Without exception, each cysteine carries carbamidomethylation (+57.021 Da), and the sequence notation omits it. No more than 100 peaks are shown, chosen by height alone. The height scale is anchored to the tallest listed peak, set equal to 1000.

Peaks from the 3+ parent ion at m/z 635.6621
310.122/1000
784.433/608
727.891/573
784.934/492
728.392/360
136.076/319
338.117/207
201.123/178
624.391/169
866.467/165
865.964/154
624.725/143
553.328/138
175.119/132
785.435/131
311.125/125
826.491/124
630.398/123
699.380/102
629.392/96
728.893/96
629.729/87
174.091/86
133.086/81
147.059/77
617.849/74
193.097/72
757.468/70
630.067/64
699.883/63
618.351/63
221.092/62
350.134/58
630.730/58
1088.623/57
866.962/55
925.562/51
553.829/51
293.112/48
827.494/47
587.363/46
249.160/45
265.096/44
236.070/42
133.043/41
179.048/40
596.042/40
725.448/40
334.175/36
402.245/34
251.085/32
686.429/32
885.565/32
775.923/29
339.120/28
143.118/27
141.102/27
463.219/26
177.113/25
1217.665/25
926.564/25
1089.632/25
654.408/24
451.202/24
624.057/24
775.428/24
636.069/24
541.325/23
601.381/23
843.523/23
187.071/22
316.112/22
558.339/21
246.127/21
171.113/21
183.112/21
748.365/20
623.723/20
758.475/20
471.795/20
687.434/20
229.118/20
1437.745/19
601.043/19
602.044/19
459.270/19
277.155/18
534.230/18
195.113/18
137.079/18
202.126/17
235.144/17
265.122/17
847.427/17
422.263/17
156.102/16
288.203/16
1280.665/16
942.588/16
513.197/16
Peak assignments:
175.119 → y1
288.203 → y2
402.245 → y3
843.523 → y7
422.263 → y7++
942.588 → y8
471.795 → y8++
553.328 → y9++
617.849 → y10++
699.380 → y11++
727.891 → y12++
784.433 → y13++
865.964 → y14++
338.117 → b2
451.202 → b3
541.325 → y4-NH3
654.408 → y5-NH3
725.448 → y6-NH3
826.491 → y7-NH3
925.562 → y8-NH3
1088.623 → y9-NH3
1217.665 → y10-NH3
1437.745 → y12-NH3
775.428 → y13-H2O++
775.923 → y13-NH3++
147.059 → a1
310.122 → a2
143.118 → LG-CO internal
171.113 → LG internal
183.112 → VT-H2O internal
193.097 → GY-CO internal
201.123 → VT internal
221.092 → GY internal
249.160 → YL-CO internal
277.155 → YL internal
293.112 → YE internal
334.175 → YLG internal
350.134 → GYE internal
463.219 → LGYE internal
513.197 → GYEY internal
136.076 → immonium Y
137.079 → immonium Y isotope
202.126 → VT internal isotope
311.125 → a2 isotope
339.120 → b2 isotope
553.829 → y9++ isotope
618.351 → y10++ isotope
699.883 → y11++ isotope
728.392 → y12++ isotope
728.893 → y12++ 2nd isotope
784.934 → y13++ isotope
785.435 → y13++ 2nd isotope
827.494 → y7-NH3 isotope
866.467 → y14++ isotope
866.962 → y14++ 2nd isotope
926.564 → y8-NH3 isotope
1089.632 → y9-NH3 isotope
Peptide: [+43.0058]-MYLGYEYVTAIRNLR
ID confidence: 99%
Elemental formula: C86H133N23O24S
Calculated mass: 1903.9615 Da
Precursor error: +1.6 ppm
Intensity explained: 78%
Protein: Serotransferrin (TF, P02787)
Position in protein: 332-346

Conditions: The sample originates from Homo sapiens. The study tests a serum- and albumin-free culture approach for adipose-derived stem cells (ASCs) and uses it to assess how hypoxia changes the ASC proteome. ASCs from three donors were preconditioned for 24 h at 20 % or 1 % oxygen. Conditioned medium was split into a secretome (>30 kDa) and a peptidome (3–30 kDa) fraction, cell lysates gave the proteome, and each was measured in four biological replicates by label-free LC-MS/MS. Recorded for this sample: strain: primary adipose-derived stem cells; medium: StemPro E8 serum- and albumin-free medium; time: 24 h preconditioning; method: nanoUPLC C18 reversed phase, Q Exactive Plus, positive mode, label-free. The proteins underwent trypsin digestion. Fragmented by HCD.